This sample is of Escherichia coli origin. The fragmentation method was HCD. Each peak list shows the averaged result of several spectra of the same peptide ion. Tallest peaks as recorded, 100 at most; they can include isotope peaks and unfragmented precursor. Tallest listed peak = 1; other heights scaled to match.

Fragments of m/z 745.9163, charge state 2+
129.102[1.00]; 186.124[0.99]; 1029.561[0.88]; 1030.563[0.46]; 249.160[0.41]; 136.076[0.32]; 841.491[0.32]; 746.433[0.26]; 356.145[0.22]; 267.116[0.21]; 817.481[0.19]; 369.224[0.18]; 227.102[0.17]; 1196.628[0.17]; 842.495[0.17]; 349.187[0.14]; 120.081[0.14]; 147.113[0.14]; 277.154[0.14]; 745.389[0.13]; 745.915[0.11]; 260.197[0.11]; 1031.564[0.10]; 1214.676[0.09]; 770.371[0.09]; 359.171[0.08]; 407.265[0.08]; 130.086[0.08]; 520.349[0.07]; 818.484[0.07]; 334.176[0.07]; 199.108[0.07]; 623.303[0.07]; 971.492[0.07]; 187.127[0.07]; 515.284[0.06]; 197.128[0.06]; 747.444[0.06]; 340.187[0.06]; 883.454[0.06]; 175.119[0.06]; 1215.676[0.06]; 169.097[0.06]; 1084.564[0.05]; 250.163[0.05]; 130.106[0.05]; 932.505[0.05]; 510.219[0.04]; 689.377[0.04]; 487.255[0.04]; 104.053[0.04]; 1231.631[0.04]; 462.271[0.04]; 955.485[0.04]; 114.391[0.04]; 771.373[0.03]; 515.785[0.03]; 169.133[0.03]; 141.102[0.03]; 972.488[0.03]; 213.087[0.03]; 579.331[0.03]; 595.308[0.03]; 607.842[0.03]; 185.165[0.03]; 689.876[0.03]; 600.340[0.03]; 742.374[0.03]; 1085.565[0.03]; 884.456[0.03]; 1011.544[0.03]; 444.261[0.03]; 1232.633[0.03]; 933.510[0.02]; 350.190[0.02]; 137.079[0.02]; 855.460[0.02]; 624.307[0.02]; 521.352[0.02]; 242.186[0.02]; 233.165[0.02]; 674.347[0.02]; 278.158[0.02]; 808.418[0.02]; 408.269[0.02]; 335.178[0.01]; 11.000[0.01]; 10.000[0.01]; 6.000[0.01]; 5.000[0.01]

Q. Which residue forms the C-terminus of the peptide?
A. K = lysine.

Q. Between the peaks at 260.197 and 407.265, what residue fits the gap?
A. Observed difference: 147.068. Matching residue: phenylalanine (F). Residue mass: 147.068.

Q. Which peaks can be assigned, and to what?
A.
147.113  y1 +K
260.197  y2 +L
407.265  y3 +F
520.349  y4 +L
817.481  y7 +APE
932.505  y8 +D
1029.561  y9 +P
515.284  y9++
579.331  y10++ +K
1214.676  y11 +G
607.842  y11++
689.377  y12++ +Y
277.154  b2 +LY
334.176  b3 +G
462.271  b4 +K
674.347  b6 +PD
1084.564  b10
1231.631  b11 +F
129.102  y1-H2O
130.086  y1-NH3
242.186  y2-H2O
1011.544  y9-H2O
444.261  b4-H2O
249.160  a2
745.915  prec++
141.102  internal AP-CO
169.097  internal AP
186.124  internal GK
199.108  internal PE-CO
213.087  internal PD
227.102  internal PE
340.187  internal PEL
349.187  internal YGK
487.255  internal PELF
510.219  internal PDAPE
600.340  internal PELFL
623.303  internal PDAPEL
120.081  F immonium
136.076  Y immonium
130.106  y1-H2O 13C
137.079  Y immonium 13C
187.127  internal GK 13C
250.163  a2 13C
278.158  b2 13C
335.178  b3 13C
350.190  internal YGK 13C
408.269  y3 13C
515.785  y9++ 13C
521.352  y4 13C
624.307  internal PDAPEL 13C
689.876  y12++ 13C
818.484  y7 13C
933.510  y8 13C
1030.563  y9 13C
1031.564  y9 13C2
1085.565  b10 13C
1215.676  y11 13C
1232.633  b11 13C

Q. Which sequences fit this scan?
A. LYGKPDAPELFLK (99%)

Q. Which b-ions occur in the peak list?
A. b2, b3, b4, b6, b10 and b11.

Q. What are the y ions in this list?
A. y1, y2, y3, y4, y7, y8, y9, y10, y11 and y12.

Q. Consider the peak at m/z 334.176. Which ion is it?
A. Ion: b3. m/z: 334.176. Corresponds to the first 3 residues (LYG), charge 1+.